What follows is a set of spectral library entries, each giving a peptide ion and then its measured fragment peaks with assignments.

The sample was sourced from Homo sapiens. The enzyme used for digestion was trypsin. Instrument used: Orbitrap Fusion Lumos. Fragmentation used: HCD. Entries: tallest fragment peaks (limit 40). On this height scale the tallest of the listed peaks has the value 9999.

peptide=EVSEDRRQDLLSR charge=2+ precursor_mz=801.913
792.908 -> I=9999 = precursor-H2O++
784.395 -> I=5659
793.400 -> I=4804 = precursor-NH3++
783.902 -> I=4653
771.897 -> I=4397
178.330 -> I=3154
488.319 -> I=3108 = y4
522.306 -> I=2966 = y8++
723.863 -> I=2641
714.856 -> I=2505 = b12++
762.891 -> I=2335
780.902 -> I=1909
175.118 -> I=1600 = y1
513.793 -> I=1343 = y8-NH3++
775.390 -> I=1135
201.123 -> I=969 = a2
558.257 -> I=912 = b9++
705.850 -> I=904 = b12-H2O++
562.304 -> I=836
1080.469 -> I=771
774.901 -> I=753
1098.483 -> I=753 = b9-NH3
775.879 -> I=644
784.882 -> I=641
513.300 -> I=622 = y8-H2O++
492.293 -> I=606
570.815 -> I=602 = y9-H2O++
753.893 -> I=555
728.389 -> I=545 = y12-H2O++
731.407 -> I=485 = y6
1097.499 -> I=467 = b9-H2O
579.821 -> I=466 = y9++
603.350 -> I=403 = y5
245.124 -> I=402 = y2-NH3
157.108 -> I=399 = y1-H2O
1428.692 -> I=399 = b12
549.253 -> I=396 = b9-H2O++
501.296 -> I=353
737.375 -> I=348
375.232 -> I=313 = y3
Estimated confidence: high, 99%